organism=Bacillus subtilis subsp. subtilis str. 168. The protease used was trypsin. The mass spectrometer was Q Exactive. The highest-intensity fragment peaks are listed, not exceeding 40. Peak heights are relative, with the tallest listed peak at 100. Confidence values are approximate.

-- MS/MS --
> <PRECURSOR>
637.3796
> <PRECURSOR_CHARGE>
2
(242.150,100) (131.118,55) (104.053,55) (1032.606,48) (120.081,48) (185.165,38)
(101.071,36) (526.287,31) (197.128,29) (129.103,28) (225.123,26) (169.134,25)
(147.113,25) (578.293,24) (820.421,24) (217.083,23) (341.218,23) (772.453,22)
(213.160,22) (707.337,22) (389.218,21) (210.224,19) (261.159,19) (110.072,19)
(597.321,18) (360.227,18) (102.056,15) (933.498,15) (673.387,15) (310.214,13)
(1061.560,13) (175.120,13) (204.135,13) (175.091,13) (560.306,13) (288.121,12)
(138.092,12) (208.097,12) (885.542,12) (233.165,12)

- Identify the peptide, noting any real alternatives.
  * IQFIVLNELGK: 99%

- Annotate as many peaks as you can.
  y1 147.113, y2 204.135, y5 560.306, y6 673.387, y7 772.453, y8 885.542, y9 1032.606, b2 242.150, b3 389.218, y1-H2O 129.103, b2-NH3 225.123, int(FIV) 360.227, immonium Q 101.071, immonium E 102.056, immonium F 120.081

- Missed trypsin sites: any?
  It has none.